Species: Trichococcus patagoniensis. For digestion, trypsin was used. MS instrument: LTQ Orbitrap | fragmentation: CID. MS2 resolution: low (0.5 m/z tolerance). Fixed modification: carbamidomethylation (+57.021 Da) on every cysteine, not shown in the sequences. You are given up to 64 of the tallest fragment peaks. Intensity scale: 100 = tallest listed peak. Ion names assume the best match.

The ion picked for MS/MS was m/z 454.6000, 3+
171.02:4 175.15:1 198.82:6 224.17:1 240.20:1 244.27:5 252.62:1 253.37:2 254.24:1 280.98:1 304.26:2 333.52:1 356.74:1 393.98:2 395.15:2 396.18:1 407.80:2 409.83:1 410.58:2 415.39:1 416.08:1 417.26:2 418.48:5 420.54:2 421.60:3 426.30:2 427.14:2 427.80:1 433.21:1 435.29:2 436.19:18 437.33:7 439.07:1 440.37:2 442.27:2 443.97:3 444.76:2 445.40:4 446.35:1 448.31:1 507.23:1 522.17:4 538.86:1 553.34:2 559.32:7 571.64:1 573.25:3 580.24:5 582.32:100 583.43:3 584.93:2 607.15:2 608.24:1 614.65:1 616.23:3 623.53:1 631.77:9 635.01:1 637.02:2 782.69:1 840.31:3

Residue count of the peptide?
The peptide has 12 residues.

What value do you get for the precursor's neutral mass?
Multiplying (m/z − 1.00728) by 3 gives a neutral mass of 1360.778 Da.

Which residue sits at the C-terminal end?
Arginine, R.

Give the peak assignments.
522.17 (y4); 582.32 (y10++); 631.77 (y11++ +V); 198.82 (b2 +VV); 840.31 (b8); 420.54 (b8++); 573.25 (y10-H2O++); 171.02 (a2)

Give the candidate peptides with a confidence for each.
VVGEKLTLAFER
Confidence: 99%
Alternative assignments: none in contention

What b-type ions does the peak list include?
b2 and b8.

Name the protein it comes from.
Acetyl-coenzyme A carboxylase carboxyl transferase subunit beta (accD, A0A2T5IKG7), residues 141 to 152.

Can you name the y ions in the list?
y4, y10 and y11.

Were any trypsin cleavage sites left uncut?
The chain stayed uncut after K5, which makes 1.